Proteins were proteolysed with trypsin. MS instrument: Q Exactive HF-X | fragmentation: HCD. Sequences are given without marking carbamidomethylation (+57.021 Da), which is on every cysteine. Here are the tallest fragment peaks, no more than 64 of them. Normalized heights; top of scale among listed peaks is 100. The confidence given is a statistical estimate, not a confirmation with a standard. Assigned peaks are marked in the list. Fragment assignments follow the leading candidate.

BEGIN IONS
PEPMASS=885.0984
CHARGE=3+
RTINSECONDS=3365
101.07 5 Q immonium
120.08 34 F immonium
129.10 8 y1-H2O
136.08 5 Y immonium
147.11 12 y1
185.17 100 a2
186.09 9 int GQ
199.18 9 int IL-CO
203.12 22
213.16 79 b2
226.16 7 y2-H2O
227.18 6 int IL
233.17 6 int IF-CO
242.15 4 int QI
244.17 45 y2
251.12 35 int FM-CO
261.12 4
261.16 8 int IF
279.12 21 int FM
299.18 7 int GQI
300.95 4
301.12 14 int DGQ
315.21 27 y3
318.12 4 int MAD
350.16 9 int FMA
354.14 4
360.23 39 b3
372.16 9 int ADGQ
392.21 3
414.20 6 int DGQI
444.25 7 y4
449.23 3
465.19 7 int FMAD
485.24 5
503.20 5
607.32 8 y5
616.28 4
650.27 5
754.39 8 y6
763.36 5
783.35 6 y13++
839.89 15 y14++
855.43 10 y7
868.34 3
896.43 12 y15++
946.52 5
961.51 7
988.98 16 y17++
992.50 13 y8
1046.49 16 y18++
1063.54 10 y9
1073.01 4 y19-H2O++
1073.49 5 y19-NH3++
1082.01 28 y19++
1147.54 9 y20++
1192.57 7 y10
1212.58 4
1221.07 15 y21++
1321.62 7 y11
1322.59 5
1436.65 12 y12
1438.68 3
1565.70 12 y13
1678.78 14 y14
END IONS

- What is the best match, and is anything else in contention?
  VIFMADGQILEDEEAHTFYEAPK
Probability correct: 0.99

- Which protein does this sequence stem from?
  Amino acid ABC transporter ATP-binding protein (RAK27_00095, A0AAW9JR61, Carnobacterium maltaromaticum), residues 206 to 228.

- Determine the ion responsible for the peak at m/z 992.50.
  m/z 992.50 represents y8, namely the last 8 residues (HTFYEAPK), charge 1+.

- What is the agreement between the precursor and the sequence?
  The computed m/z is 885.0879; the error is therefore +11.9 ppm.

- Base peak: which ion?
  m/z 185.17 is due to a2, that is, the first 2 residues (VI), charge 1+, minus CO.